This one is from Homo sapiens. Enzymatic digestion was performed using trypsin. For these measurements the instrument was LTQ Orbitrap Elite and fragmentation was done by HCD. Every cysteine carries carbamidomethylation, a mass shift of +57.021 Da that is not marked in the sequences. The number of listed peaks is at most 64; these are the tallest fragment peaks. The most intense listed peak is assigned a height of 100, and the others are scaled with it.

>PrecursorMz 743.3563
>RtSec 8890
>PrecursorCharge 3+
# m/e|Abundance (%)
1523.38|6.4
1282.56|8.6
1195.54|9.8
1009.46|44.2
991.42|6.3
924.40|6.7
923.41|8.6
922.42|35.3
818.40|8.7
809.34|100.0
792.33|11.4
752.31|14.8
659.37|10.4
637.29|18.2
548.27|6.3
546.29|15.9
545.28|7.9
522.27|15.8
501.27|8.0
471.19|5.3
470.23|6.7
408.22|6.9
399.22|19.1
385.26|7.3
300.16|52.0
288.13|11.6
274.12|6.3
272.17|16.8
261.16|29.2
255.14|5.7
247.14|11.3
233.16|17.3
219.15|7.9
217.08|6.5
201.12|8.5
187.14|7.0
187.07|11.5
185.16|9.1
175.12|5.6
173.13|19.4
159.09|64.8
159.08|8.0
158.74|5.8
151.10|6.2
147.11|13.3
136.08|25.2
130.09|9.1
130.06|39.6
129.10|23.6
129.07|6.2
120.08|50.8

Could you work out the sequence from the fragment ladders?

The precursor's neutral mass is 2227.047 Da, given m/z 743.3563 and charge 3+.

For the y series, read from the C-terminus and start from water plus a proton (19.018):
y1 147.11: +128.09 = K
y2 261.16: +114.05 = N
y3 408.22: +147.06 = F
y4 522.27: +114.05 = N
y5 637.29: +115.02 = D
y6 752.31: +115.02 = D
y7 809.34: +57.03 = G
y8 922.42: +113.08 = L/I
y9 1009.46: +87.04 = S
y10 1195.54: +186.08 = W
y11 1282.56: +87.02 = S
Step from the last y ion to MH+: 945.49 = residues left unassigned

Start at 1.007 (a proton) and follow the b series from the N-terminus:
b? 187.07: +186.06 = maybe W, or A + D, or E + G; order not shown
b? 300.16: +113.09 = L/I
b? 399.22: +99.06 = V
b? 546.29: +147.07 = F
b? 659.37: +113.08 = L/I

The complement of y 1282.56 lies 287.13 from b 659.37: maybe M + R, or T + W; order not shown

These singly charged ions give only part of the sequence: [186.06 Da]LVFL[287.13 Da]SWSLGDDNFNK. I and L are not distinguished.

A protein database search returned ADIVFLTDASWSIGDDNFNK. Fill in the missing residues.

The gap of 186.06 is AD, calculated 186.064.
The gap of 287.13 is TDA, calculated 287.112.
Whole peptide: calculated 2227.043 Da, measured 2227.047.

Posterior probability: 99%
Peak assignments: 120.08: F immonium, 129.10: y1-18, 130.09: y1-17, 147.11: y1, 159.08: a2, 159.09: W immonium, 173.13: SI-28 internal, 187.07: b2, 201.12: SI internal, 217.08: TD internal, 219.15: VF-28 internal, 247.14: VF internal, 261.16: y2, 274.12: SW internal, 300.16: b3, 399.22: b4, 408.22: y3, 522.27: y4, 546.29: b5, 637.29: y5, 659.37: b6, 752.31: y6, 792.33: y7-17, 809.34: y7, 922.42: y8, 1009.46: y9, 1195.54: y10, 1282.56: y11